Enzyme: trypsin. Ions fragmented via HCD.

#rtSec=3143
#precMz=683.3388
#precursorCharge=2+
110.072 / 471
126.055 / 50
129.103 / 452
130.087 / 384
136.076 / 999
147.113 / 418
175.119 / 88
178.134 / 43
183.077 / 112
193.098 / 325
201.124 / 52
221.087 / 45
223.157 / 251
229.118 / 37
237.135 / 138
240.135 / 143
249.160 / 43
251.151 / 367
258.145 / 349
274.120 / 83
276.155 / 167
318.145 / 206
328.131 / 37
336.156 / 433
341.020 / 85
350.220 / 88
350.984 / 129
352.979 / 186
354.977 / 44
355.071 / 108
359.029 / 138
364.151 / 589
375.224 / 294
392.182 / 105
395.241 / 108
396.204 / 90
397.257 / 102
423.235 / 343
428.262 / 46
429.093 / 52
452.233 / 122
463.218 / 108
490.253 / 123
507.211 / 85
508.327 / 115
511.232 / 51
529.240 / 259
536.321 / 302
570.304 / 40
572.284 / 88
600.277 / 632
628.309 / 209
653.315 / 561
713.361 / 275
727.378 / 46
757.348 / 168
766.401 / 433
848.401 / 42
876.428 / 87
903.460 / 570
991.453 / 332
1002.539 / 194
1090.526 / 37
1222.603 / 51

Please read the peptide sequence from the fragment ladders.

The precursor's neutral mass is 1364.663 Da, given m/z 683.3388 and charge 2+.

y series | from C-terminus | start H2O + H+ (19.018):
y1 147.113: +128.095 = K
y2 276.155: +129.042 = E
y3 375.224: +99.069 = V
y4 490.253: +115.029 = D
y5 653.315: +163.062 = Y
y6 766.401: +113.086 = L/I
y7 903.460: +137.059 = H
y8 1002.539: +99.079 = V
Remaining mass between the last y ion and MH+: 363.13 = an unresolved gap

b ladder, read from the N-terminal end, beginning with a proton (1.007):
b 364.151: +363.144 = an unresolved gap
b 463.218: +99.067 = V
b 600.277: +137.059 = H
b 713.361: +113.084 = L/I
b 876.428: +163.067 = Y
b 991.453: +115.025 = D
b 1090.526: +99.073 = V
Interval from the last b ion to the full peptide (MH+ less H2O): 257.13 = perhaps A + W, or E + K, or R + T (order unknown)

These steps get as far as [363.144]VHLYDVEK, leaving the gaps open. Mass does not tell L from I, so L stands for either.

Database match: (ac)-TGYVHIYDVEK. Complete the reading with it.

363.144: (ac)-TGY, 363.143 by calculation
The peptide's calculated mass is 1364.661 Da.

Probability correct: 0.99
Assigned peaks: 147.113 is y1, 276.155 is y2, 375.224 is y3, 490.253 is y4, 653.315 is y5, 766.401 is y6, 903.460 is y7, 452.233 is y7++, 1002.539 is y8, 1222.603 is y10, 364.151 is b3, 463.218 is b4, 600.277 is b5, 713.361 is b6, 876.428 is b7, 991.453 is b8, 1090.526 is b9, 129.103 is y1-H2O, 130.087 is y1-NH3, 258.145 is y2-H2O, 183.077 is b2-H2O, 336.156 is a3, 572.284 is a5, 201.124 is int VE-CO, 223.157 is int HI-CO, 229.118 is int VE, 237.135 is int VH, 251.151 is int HI, 350.220 is int VHI, 392.182 is int IYD, 507.211 is int YDVE, 529.240 is int HIYD, 110.072 is Imm-H, 136.076 is Imm-Y